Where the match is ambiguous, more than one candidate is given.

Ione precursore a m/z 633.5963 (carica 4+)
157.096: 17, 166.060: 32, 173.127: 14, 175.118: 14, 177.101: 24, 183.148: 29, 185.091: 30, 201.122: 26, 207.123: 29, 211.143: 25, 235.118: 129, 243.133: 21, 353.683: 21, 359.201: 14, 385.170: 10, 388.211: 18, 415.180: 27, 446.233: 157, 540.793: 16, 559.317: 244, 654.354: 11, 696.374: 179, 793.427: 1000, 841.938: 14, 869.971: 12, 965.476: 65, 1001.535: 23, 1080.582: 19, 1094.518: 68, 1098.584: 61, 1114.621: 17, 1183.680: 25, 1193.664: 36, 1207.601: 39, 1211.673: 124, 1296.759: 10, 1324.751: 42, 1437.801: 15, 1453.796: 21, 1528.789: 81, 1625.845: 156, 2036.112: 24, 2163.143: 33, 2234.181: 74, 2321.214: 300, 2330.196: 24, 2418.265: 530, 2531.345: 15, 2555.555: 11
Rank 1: IPSAELRPLFSILEGDPHISSPR
Posterior probability: 99%
Elemental formula: C114H183N31O34; Calculated mass: 2530.3544 Da; Precursor error: +0.7 ppm; Intensity explained: 86%; Bonds covered: 14 of 22
Ion assignments: 157.096 int PS-CO, 173.127 int SI-CO, 175.118 y1, 183.148 a2, 185.091 int PS, 201.122 int SI, 207.123 int PH-CO, 211.143 b2, 235.118 int PH, 243.133 int EL, 359.201 y3, 385.170 int PSAE, 388.211 y7-H2O^2, 415.180 int LEGD, 446.233 y4, 559.317 y5, 654.354 int PSAELR, 696.374 y6, 793.427 y7, 869.971 b16^2, 965.476 y9, 1094.518 y10, 1183.680 a11, 1193.664 b11-H2O, 1207.601 y11, 1211.673 b11, 1296.759 a12, 1324.751 b12, 2163.143 y19, 2234.181 y20, 2321.214 y21, 2418.265 y22, 2531.345 prec

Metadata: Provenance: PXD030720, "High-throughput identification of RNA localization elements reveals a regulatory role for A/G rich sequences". Source species: Mus musculus. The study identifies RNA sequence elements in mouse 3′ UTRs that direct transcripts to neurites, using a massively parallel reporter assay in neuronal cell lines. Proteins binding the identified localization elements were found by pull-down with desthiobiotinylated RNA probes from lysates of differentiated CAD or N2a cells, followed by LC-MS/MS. Sample details: material: RNA pull-down eluate from differentiated neuronal cell lysate; extract: desthiobiotinylated RNA affinity purification. The proteins had been digested by trypsin. MS used: Q Exactive HF. Note that fragments of known charge are reported as if singly charged.